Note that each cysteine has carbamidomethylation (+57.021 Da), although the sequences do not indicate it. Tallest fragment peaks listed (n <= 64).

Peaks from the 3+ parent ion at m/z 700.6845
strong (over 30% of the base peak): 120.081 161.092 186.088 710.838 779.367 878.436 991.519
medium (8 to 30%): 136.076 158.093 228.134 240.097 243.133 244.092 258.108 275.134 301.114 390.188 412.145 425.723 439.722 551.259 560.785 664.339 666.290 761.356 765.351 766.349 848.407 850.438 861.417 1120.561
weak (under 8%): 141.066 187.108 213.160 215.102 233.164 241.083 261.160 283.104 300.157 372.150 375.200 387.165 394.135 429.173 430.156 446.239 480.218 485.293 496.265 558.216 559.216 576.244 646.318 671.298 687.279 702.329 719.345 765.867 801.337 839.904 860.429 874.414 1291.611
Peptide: M(ox)KNKTCVLVCVSVFGGER, 0.90
Modified residues: oxidation on M1 | Elemental formula: C88H150N26O27S3 | Calculated monoisotopic mass: 2099.0326 Da | Precursor mass error: -0.4 ppm | Share of listed intensity explained: 38% | Bonds covered: 4 of 17 | Protein: Isoform 3 of Cytochrome P450 26B1 (CYP26B1, Q9NR63-3)
Marked peaks: {"b3": 390.188, "b6": 779.367, "b7": 878.436, "b7(2+)": 439.722, "b8": 991.519, "b8(2+)": 496.265, "y1-NH3": 158.093, "b6-H2O": 761.356, "b7-H2O": 860.429, "b7-NH3": 861.417, "a7": 850.438, "imm(F)": 120.081}

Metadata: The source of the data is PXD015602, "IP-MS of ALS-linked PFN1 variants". Organism(s): Homo sapiens. Protein digestion was performed with trypsin. Data were collected with HCD fragmentation on Q Exactive.